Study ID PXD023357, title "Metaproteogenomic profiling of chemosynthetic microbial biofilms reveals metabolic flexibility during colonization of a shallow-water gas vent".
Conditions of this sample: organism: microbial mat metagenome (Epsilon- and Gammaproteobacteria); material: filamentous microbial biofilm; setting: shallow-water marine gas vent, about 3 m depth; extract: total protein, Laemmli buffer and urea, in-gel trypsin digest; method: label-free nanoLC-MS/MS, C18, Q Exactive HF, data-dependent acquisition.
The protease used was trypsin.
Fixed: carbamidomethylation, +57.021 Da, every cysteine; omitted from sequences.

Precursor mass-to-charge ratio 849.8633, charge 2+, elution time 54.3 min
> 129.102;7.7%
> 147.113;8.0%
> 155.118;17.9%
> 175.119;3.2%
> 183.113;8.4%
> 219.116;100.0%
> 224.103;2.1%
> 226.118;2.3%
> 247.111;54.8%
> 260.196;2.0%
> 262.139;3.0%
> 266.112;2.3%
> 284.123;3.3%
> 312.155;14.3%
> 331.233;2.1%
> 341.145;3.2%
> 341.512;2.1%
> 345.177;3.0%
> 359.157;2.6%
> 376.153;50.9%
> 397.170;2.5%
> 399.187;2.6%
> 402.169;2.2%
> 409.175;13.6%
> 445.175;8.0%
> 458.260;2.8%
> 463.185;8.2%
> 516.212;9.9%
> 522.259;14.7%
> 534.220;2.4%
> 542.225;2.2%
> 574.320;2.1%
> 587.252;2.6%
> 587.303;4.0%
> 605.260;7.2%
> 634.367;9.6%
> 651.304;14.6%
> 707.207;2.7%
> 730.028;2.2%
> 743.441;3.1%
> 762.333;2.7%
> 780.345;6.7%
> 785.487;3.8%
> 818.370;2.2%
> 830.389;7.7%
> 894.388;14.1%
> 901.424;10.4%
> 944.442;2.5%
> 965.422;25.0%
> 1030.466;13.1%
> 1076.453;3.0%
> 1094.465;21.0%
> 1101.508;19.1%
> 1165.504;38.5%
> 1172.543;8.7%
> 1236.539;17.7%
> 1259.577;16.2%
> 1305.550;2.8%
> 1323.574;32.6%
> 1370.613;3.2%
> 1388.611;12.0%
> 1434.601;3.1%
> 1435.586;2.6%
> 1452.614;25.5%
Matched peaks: 129.102 -> y1-H2O; 147.113 -> y1; 183.113 -> b2-CH4SO; 219.116 -> a2; 247.111 -> b2; 262.139 -> y2; 312.155 -> b3-CH4SO; 345.177 -> y3-CH4SO; 359.157 -> ESAA internal; 376.153 -> b3; 399.187 -> b4-CH4SO; 409.175 -> y3; 445.175 -> b4-H2O; 458.260 -> y4-CH4SO; 463.185 -> b4; 516.212 -> b5-H2O; 522.259 -> y4; 534.220 -> b5; 587.252 -> b6-H2O; 587.303 -> y5-CH4SO; 605.260 -> b6; 651.304 -> y5; 762.333 -> y6-H2O; 780.345 -> y6; 830.389 -> y7-CH4SO; 894.388 -> y7; 901.424 -> y8-CH4SO; 965.422 -> y8; 1030.466 -> y9-CH4SO; 1076.453 -> y9-H2O; 1094.465 -> y9; 1101.508 -> y10-CH4SO; 1165.504 -> y10; 1172.543 -> y11-CH4SO; 1236.539 -> y11; 1259.577 -> y12-CH4SO; 1305.550 -> y12-H2O; 1323.574 -> y12; 1388.611 -> y13-CH4SO; 1434.601 -> y13-H2O; 1435.586 -> y13-NH3; 1452.614 -> y13
Peptide: M(+15.99)VESAAEANEELM(+15.99)DK (0.99)
PTMs: oxidation on M1 and oxidation on M13 | Calculated monoisotopic mass: 1697.7124 Da | Matched intensity: 89% | Cleavages seen: 13 of 14 | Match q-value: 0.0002 | Observed mass: 1697.712 Da | Order not fixed by the main ion series: M1-V2